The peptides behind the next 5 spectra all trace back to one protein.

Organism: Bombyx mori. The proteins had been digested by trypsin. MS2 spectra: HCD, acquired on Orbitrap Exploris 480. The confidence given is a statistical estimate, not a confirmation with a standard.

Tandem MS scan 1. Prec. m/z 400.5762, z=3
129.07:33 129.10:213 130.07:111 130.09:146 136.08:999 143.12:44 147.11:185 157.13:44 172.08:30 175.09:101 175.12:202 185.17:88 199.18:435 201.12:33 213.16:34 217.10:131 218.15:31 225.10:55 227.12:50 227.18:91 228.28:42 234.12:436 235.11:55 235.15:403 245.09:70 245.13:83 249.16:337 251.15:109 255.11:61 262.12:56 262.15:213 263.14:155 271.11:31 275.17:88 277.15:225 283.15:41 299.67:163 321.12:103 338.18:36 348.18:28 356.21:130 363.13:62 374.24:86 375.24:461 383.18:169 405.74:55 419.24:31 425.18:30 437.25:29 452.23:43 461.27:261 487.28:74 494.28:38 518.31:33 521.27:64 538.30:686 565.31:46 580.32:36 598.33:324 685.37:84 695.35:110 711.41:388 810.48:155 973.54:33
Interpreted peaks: {"internal-GA": 129.07, "y1-H2O": 129.10, "y1-NH3": 130.09, "imm Y": 136.08, "y1": 147.11, "internal-VL-CO": 185.17, "a2": 199.18, "y2-NH3": 201.12, "internal-VL": 213.16, "y2": 218.15, "internal-HS": 225.10, "b2": 227.18, "internal-YV-CO": 235.15, "internal-LY-CO": 249.16, "internal-LH": 251.15, "internal-YV": 263.14, "y3": 275.17, "internal-LY": 277.15, "y6++": 299.67, "internal-LHS": 338.18, "y7++": 356.21, "y4": 374.24, "y8++": 405.74, "internal-VLHS": 437.25, "y5": 461.27, "y9++": 487.28, "y6-H2O": 580.32, "y6": 598.33, "y7": 711.41, "y8": 810.48}
Hits: {"ILYVLHSVGAK": "very high, 99%"}

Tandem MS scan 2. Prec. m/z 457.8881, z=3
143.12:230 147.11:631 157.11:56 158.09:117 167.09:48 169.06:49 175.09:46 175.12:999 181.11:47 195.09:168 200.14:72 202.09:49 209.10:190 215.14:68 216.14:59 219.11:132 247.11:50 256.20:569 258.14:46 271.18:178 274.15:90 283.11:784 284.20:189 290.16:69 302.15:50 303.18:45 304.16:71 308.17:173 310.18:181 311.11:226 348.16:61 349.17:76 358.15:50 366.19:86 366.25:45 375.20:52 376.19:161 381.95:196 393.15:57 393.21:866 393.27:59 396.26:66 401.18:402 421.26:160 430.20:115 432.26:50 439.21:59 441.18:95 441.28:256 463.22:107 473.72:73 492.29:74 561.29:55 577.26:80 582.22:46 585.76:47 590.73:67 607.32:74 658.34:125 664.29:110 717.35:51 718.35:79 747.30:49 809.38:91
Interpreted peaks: {"y1": 147.11, "y3++": 175.09, "a2": 181.11, "b2": 209.10, "b3-H2O": 290.16, "b6++": 304.16, "b3": 308.17, "y3": 349.17, "b4": 421.26, "y4": 463.22, "b5": 492.29, "y5": 577.26, "b6": 607.32, "y6": 664.29}
Hits: {"HAVLADTSNNSDK": "very high, 99%"}

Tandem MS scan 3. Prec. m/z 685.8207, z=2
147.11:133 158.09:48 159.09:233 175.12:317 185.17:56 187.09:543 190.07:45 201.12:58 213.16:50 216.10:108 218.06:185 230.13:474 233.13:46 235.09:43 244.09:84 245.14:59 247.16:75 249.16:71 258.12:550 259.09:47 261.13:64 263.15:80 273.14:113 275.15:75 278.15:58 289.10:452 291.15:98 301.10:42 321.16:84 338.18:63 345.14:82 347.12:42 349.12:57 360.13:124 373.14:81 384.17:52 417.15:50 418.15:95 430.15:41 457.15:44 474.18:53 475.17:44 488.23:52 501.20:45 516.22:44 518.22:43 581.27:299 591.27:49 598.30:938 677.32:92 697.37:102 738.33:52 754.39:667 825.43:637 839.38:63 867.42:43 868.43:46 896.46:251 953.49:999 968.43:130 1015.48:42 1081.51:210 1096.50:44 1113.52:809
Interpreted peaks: {"y1-NH3": 158.09, "imm W": 159.09, "y1": 175.12, "internal-C[+57.0215]G-CO": 190.07, "internal-C[+57.0215]G": 218.06, "a2": 230.13, "b2": 258.12, "internal-C[+57.0215]GA": 289.10, "y2-NH3": 321.16, "y2": 338.18, "internal-WC[+57.0215]": 347.12, "internal-C[+57.0215]GAA": 360.13, "b3": 418.15, "b4": 475.17, "y4-NH3": 581.27, "y4": 598.30, "y5": 697.37, "y6": 754.39, "y7": 825.43, "y8": 896.46, "y9": 953.49, "y10-NH3": 1096.50, "y10": 1113.52}
Hits: {"AWC[+57.0215]GAAGVPYYR": "very high, 99%"}

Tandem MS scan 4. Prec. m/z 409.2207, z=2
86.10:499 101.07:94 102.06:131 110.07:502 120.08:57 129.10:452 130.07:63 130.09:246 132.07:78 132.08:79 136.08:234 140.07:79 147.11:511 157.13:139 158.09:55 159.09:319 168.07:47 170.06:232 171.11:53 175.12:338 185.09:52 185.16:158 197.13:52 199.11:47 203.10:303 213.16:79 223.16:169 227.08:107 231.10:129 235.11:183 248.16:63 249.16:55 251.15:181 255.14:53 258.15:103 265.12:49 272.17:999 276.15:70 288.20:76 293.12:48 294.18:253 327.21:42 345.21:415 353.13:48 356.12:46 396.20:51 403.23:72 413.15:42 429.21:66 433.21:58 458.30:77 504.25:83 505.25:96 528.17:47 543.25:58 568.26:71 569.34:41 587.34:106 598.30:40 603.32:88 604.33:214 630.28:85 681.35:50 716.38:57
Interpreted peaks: {"imm L/I": 86.10, "imm E": 102.06, "y1-H2O": 129.10, "y1-NH3": 130.09, "y1": 147.11, "a2": 203.10, "b2": 231.10, "y2": 248.16, "y3-H2O": 327.21, "y3": 345.21, "y4": 458.30, "y5": 587.34, "y6": 716.38}
Hits: {"TEELPTK": "very high, 99%"}

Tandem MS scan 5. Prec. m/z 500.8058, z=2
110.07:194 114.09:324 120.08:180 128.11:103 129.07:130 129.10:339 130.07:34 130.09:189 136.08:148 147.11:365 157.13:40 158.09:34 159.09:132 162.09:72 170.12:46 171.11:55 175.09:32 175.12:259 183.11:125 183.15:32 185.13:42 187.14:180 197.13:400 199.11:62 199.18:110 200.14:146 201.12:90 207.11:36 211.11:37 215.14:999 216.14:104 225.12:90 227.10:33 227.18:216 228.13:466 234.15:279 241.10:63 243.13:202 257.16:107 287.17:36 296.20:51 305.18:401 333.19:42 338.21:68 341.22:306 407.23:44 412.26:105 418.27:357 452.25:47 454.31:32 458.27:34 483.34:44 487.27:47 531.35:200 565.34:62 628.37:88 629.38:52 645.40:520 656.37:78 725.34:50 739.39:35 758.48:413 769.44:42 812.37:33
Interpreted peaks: {"y1-H2O": 129.10, "y1-NH3": 130.09, "y1": 147.11, "internal-LA-CO": 157.13, "internal-LA": 185.13, "internal-II-CO": 199.18, "internal-IN-CO": 200.14, "y4-NH3++": 201.12, "a2": 215.14, "b2-H2O": 225.12, "internal-II": 227.18, "internal-IN": 228.13, "y2": 234.15, "b2": 243.13, "y3-H2O": 287.17, "y3": 305.18, "b3-H2O": 338.21, "internal-IIN": 341.22, "internal-NILA": 412.26, "y4": 418.27, "b4-H2O": 452.25, "y5": 531.35, "b5-H2O": 565.34, "y6-NH3": 628.37, "y6": 645.40, "y7": 758.48}
Hits: {"EIINILASK": "very high, 99%"}

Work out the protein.
phospholipase A2 (A0A8R1WNI2).

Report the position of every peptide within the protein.
TEELPTK (12-18), EIINILASK (202-210), HAVLADTSNNSDK (383-395), ILYVLHSVGAK (396-406), AWCGAAGVPYYR (745-756).

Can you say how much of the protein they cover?
52 of its 808 residues (6%).